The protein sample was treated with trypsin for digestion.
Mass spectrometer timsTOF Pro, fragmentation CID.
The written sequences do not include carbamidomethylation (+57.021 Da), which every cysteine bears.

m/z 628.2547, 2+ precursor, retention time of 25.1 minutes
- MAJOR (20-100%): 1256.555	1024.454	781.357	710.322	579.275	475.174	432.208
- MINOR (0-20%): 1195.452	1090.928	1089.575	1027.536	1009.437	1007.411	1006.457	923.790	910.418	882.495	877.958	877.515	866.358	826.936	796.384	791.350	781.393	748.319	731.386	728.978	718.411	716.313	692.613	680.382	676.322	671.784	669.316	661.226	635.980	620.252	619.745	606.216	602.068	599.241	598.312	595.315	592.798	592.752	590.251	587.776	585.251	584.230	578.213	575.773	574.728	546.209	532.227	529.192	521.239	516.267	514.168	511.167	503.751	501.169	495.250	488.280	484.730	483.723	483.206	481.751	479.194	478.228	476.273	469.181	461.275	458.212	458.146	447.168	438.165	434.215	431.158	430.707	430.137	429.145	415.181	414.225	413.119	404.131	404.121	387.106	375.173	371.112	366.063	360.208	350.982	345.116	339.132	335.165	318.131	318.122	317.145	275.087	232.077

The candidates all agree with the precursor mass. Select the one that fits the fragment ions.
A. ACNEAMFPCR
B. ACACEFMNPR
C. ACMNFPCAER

Best fit: A
How many b and y ions match? 5 for A, 1 for B and 1 for C.

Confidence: firm
Peaks accounted for:
mz,ion
232.08,b2
318.12,a3
415.18,y3-NH3
432.21,y3
447.17,a4
458.15,b4-NH3
475.17,b4
546.21,b5
579.28,y4
584.23,y9-NH3++
592.75,y9++
619.75,p-NH3++
710.32,y5
781.36,y6
910.42,y7
1007.41,y8-NH3
1024.45,y8